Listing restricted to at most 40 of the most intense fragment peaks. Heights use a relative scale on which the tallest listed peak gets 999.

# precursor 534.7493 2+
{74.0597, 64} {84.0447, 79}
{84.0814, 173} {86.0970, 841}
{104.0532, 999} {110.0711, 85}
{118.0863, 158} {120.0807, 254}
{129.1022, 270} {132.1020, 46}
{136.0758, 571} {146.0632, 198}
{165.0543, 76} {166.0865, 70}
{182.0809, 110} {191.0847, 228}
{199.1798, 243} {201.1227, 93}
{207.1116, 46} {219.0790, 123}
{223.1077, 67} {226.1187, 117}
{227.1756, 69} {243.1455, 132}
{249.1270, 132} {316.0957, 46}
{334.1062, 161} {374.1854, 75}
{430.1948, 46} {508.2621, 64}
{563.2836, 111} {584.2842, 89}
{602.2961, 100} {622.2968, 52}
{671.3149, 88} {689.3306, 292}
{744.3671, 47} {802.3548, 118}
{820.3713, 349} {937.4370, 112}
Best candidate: MSDLNKMMV - 0.99
Modifications: none; Molecular formula: C43H77N11O14S3; Mass error: +2.5 ppm; Backbone bonds with an ion: 8 of 8; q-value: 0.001; Taxon: Homo sapiens
Explained peaks:
{74.0597, 64}[n/a] {84.0447, 79}[n/a]
{84.0814, 173}[imm K-NH3] {86.0970, 841}[imm L/I]
{104.0532, 999}[imm M] {110.0711, 85}[n/a]
{118.0863, 158}[y1] {120.0807, 254}[n/a]
{129.1022, 270}[n/a] {132.1020, 46}[n/a]
{136.0758, 571}[n/a] {146.0632, 198}[n/a]
{165.0543, 76}[n/a] {166.0865, 70}[n/a]
{182.0809, 110}[n/a] {191.0847, 228}[a2]
{199.1798, 243}[n/a] {201.1227, 93}[n/a]
{207.1116, 46}[n/a] {219.0790, 123}[b2]
{223.1077, 67}[n/a] {226.1187, 117}[n/a]
{227.1756, 69}[n/a] {243.1455, 132}[NK internal]
{249.1270, 132}[y2] {316.0957, 46}[b3-H2O]
{334.1062, 161}[b3] {374.1854, 75}[NKM internal]
{430.1948, 46}[SDLN internal] {508.2621, 64}[y4]
{563.2836, 111}[n/a] {584.2842, 89}[n/a]
{602.2961, 100}[n/a] {622.2968, 52}[y5]
{671.3149, 88}[b6-H2O] {689.3306, 292}[b6]
{744.3671, 47}[n/a] {802.3548, 118}[b7-H2O]
{820.3713, 349}[b7] {937.4370, 112}[y8]

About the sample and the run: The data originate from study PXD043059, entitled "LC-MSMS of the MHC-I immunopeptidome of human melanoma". Sample species: Homo sapiens. Protease: none. Instrument: orbitrap.